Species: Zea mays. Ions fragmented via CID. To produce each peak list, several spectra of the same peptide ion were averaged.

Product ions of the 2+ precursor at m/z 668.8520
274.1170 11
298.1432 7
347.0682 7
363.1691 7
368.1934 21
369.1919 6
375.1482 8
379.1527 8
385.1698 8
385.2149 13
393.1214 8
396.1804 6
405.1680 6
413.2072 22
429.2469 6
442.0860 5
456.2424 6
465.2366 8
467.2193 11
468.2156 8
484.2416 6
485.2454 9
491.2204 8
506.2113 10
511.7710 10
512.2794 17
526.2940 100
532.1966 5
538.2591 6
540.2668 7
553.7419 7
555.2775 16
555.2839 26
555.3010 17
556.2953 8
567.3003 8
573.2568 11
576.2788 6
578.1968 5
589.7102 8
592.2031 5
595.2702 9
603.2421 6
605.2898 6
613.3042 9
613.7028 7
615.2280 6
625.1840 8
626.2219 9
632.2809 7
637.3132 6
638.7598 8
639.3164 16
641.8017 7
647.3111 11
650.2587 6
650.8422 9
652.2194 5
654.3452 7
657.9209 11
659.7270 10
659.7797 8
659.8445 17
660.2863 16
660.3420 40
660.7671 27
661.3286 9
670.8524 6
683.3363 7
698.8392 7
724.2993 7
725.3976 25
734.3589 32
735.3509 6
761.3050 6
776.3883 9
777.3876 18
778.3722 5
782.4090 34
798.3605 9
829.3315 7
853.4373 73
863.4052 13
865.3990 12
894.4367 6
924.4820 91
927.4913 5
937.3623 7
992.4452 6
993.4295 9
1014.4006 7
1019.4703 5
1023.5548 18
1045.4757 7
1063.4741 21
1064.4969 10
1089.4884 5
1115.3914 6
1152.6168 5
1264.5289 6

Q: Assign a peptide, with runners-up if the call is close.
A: QGQVAAGAQPPAGGK
Probability correct: 99%

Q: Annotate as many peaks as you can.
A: 385.2149 a4, 396.1804 b4-17, 413.2072 b4, 429.2469 y5, 467.2193 b5-17, 484.2416 b5, 512.2794 y12^2, 526.2940 y6, 538.2591 b6-17, 555.2839 b6, 556.2953 b6 isotope, 595.2702 b7-17, 637.3132 y7-17, 654.3452 y7, 659.8445 precursor-18^2, 660.3420 precursor-17^2, 683.3363 b8, 725.3976 y8, 782.4090 y9, 853.4373 y10, 924.4820 y11, 1023.5548 y12

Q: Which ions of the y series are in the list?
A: y5, y6, y7, y8, y9, y10, y11 and y12.